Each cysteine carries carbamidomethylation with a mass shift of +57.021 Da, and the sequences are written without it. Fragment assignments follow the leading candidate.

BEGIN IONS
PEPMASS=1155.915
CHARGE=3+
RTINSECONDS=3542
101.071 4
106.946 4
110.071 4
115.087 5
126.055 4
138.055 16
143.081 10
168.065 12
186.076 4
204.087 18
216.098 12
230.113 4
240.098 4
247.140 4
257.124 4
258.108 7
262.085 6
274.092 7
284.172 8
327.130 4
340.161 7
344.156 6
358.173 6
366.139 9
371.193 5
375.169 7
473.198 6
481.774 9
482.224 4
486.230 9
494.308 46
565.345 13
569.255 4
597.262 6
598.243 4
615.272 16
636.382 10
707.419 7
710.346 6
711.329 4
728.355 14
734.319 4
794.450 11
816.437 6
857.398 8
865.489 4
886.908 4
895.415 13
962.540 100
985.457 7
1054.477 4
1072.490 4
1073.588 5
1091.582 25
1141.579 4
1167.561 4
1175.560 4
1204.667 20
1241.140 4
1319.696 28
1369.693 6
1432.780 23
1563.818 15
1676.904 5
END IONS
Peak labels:
101.07 → Q immonium
110.07 → H immonium
115.09 → a2
143.08 → b2
216.10 → internal SQ
230.11 → b3
240.10 → internal QE-H2O
257.12 → internal QQ
258.11 → internal QE
262.09 → internal NM(ox)
284.17 → y2
340.16 → b4-H2O
344.16 → internal SQQ
358.17 → b4
371.19 → internal QEI
375.17 → internal LNM(ox)
473.20 → internal SQQE
481.77 → y10 2+
486.23 → b5
494.31 → y4
565.35 → y5
597.26 → b6-H2O
598.24 → b6-NH3
615.27 → b6
636.38 → y6
707.42 → y7
710.35 → b7-H2O
711.33 → b7-NH3
728.36 → b7
794.45 → y8
857.40 → b8
865.49 → y9
962.54 → y10
985.46 → b9
1054.48 → b10-H2O
1072.49 → b10
1091.58 → y11
1167.56 → b11-H2O
1204.67 → y12
1241.14 → y23 2+
1319.70 → y13
1369.69 → y25 2+
1432.78 → y14
1563.82 → y15
1676.90 → y16
Candidate: AASQQEIEQSIETLNM(ox)LMLDLEPASAAAPLHK, confident, 99%
Mods: oxidation on M16
Theoretical neutral mass: 3464.7167 Da
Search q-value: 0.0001
Organism: Homo sapiens
Precursor neutral mass: 3464.723 Da
Order not shown by the fragments: I11-M16, P29-L30, H31-K32

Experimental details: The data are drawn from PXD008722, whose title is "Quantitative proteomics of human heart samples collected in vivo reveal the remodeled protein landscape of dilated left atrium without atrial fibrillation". Organism: Homo sapiens. Recorded for this sample: material: right atrium biopsy; clinical group: mitral valve regurgitation; fraction: 4. Proteolytic enzyme: trypsin. Recorded with HCD fragmentation (instrument: Q Exactive).